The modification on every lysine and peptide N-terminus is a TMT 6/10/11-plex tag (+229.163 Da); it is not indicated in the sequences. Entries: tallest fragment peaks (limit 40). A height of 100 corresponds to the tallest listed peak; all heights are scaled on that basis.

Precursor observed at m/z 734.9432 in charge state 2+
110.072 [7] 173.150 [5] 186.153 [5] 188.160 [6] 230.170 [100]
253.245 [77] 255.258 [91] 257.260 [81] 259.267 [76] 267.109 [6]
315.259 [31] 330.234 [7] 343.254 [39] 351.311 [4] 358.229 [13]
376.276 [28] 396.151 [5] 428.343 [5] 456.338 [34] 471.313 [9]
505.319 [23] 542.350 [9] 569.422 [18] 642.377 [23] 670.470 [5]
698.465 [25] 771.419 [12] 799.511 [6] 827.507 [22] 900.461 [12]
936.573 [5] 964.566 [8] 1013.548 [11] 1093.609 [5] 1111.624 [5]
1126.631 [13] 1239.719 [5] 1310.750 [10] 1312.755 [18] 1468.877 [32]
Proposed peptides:
#1 ILLEEHEK, confident
Elemental formula: C61[13C]8H115N13[15N]2O19
Monoisotopic mass: 1467.8703 Da
Error: +1.1 ppm
Share of listed intensity explained: 52%
Cleavages seen: 7 of 7
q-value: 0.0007
Order not fixed by the main ion series: none
Matched peaks:
ion	m/z
immonium H	110.072
intact tag	230.170
a1+	315.259
b1+	343.254
y1+	376.276
int. EEH	396.151
a2+	428.343
b2+	456.338
y2+	505.319
b3+	569.422
y3+	642.377
a4+	670.470
b4+	698.465
y4+	771.419
a5+	799.511
b5+	827.507
y5+	900.461
a6+	936.573
b6+	964.566
y6+	1013.548
b7+	1093.609
y7+	1126.631
parent+	1468.877

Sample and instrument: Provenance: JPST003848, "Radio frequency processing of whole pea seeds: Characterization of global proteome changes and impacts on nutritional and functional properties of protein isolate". organism=Lathyrus oleraceus subsp. oleraceus. Conditions of this sample: material: seed protein isolate. The proteins underwent trypsin digestion. Measurements were performed with Q Exactive as the instrument.